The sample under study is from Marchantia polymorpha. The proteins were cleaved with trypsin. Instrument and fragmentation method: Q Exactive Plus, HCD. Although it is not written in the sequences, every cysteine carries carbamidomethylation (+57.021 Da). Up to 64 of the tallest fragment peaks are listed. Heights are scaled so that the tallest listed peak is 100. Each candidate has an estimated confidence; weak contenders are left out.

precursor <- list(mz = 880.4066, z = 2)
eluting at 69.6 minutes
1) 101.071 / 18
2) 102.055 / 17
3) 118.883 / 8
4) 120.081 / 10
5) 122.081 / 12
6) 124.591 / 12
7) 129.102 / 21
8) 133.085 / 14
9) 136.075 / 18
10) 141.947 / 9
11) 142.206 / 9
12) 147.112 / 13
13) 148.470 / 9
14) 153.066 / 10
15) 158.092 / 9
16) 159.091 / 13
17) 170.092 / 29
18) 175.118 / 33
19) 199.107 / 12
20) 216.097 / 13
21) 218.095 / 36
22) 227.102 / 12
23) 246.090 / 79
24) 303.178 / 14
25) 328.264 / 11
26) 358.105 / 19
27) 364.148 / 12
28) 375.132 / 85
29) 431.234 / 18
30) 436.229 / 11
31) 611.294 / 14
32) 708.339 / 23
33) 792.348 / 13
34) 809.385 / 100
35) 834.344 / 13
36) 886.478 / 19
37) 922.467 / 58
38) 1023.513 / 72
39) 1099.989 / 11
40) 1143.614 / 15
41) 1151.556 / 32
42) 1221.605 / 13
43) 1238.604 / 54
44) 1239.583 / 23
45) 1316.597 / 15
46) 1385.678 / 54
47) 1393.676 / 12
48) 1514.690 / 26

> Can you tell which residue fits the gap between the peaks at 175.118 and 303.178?
The gap is 128.060, which matches glutamine (Q), residue mass 128.059.

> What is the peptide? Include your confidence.
NMEFSQTITNYQQR (almost certain, 99%)

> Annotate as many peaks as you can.
imm. Q 101.071; imm. E 102.055; imm. F 120.081; imm. Y 136.075; y1-17 158.092; y1 175.118; int(SQ) 216.097; a2 218.095; b2 246.090; y2 303.178; b3-17 358.105; int(EFS) 364.148; b3 375.132; y3 431.234; y10-17^2 611.294; y5 708.339; y6 809.385; y7 922.467; y8 1023.513; y10 1238.604; y11 1385.678

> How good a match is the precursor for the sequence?
Theoretical m/z 880.4070; mass error -0.5 ppm.

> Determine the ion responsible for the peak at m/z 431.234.
The ion at m/z 431.234 is y3, corresponding to the last 3 residues (QQR), charge 1+.

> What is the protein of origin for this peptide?
Uncharacterized protein (AXG93_903s1110, A0A176VZB9), residues 757 to 770.